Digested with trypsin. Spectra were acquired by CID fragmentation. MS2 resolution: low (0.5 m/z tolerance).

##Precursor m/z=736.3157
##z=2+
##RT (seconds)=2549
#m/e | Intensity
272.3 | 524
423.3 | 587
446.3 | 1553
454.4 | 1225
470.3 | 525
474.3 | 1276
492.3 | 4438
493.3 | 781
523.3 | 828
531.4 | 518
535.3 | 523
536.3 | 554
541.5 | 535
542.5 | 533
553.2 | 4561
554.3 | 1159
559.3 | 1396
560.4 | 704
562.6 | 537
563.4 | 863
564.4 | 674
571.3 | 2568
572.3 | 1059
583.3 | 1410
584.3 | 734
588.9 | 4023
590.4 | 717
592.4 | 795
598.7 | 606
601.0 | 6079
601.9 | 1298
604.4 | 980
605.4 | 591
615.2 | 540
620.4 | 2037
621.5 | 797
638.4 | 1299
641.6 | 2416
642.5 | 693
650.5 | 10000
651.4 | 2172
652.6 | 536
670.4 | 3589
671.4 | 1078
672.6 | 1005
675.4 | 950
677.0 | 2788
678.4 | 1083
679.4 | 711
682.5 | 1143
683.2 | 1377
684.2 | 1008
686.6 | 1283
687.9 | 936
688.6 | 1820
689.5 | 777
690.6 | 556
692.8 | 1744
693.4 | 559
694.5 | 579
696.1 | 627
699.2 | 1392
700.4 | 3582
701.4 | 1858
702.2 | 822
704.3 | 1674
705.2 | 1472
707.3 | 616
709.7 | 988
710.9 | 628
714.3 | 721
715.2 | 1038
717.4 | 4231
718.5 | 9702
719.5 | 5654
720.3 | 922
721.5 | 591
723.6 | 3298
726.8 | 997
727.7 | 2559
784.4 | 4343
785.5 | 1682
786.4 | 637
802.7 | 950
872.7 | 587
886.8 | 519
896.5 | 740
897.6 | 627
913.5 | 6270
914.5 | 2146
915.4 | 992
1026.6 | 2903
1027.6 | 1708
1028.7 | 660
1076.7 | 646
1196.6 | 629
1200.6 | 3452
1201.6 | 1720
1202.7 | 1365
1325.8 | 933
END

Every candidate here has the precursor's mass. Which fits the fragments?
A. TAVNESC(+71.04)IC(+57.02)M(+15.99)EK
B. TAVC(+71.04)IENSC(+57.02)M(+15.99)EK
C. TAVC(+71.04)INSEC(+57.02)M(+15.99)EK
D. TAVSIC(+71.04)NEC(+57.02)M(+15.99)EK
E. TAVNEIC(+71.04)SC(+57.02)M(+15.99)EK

The answer is B. Matched b and y ion counts: 10 for A, 16 for B, 12 for C, 8 for D and 10 for E.

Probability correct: 90%
Annotation: 272.3 (b3), 423.3 (y3), 446.3 (b4), 531.4 (a5), 541.5 (b5-H2O), 559.3 (b5), 583.3 (y4), 601.0 (y9++), 650.5 (y10++), 670.4 (y5), 671.4 (y5 isotope), 688.6 (b6), 689.5 (b6 isotope), 727.7 (p-H2O++), 784.4 (y6), 896.5 (y7-NH3), 913.5 (y7), 914.5 (y7 isotope), 1026.6 (y8), 1027.6 (y8 isotope), 1196.6 (b10), 1200.6 (y9), 1201.6 (y9 isotope), 1325.8 (b11)